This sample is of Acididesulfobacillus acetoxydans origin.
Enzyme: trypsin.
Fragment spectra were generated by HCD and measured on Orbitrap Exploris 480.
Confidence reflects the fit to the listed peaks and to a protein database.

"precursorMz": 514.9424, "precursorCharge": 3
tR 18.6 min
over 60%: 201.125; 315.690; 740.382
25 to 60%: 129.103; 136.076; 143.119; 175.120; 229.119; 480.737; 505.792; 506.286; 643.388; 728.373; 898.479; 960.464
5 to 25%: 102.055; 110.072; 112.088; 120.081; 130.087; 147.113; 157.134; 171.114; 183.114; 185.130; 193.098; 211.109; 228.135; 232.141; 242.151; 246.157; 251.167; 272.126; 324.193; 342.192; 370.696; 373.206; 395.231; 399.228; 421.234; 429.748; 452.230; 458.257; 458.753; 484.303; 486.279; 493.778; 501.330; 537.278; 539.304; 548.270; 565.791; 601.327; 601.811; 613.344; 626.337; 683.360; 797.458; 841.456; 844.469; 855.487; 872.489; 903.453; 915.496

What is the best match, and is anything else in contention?
1. EVLAGLGYGGSGHVAR - 99%

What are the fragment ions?
a1 102.055
immonium H 110.072
immonium R-NH3 112.088
immonium Y 136.076
internal-GL-CO 143.119
internal-LA-CO 157.134
internal-GL 171.114
y1 175.120
internal-LA 185.130
a2 201.125
b2-H2O 211.109
internal-GLG 228.135
b2 229.119
internal-LAG 242.151
y2 246.157
b3-H2O 324.193
y8²⁺ 370.696
b4-H2O 395.231
y9²⁺ 452.230
y10²⁺ 480.737
y11²⁺ 537.278
y5 539.304
y12²⁺ 565.791
y6 626.337
y7 683.360
y8 740.382
y9 903.453
y10 960.464

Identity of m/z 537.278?
Identity of m/z 537.278: y11²⁺ - the last 11 residues (LGYGGSGHVAR), charge 2+.

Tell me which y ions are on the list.
y1, y2, y5, y6, y7, y8, y9, y10, y11 and y12.

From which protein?
UDP-N-acetylmuramoyl-L-alanyl-D-glutamate--2,6-diaminopimelate ligase (murE, A0A8S0VYC2), residues 487 to 502.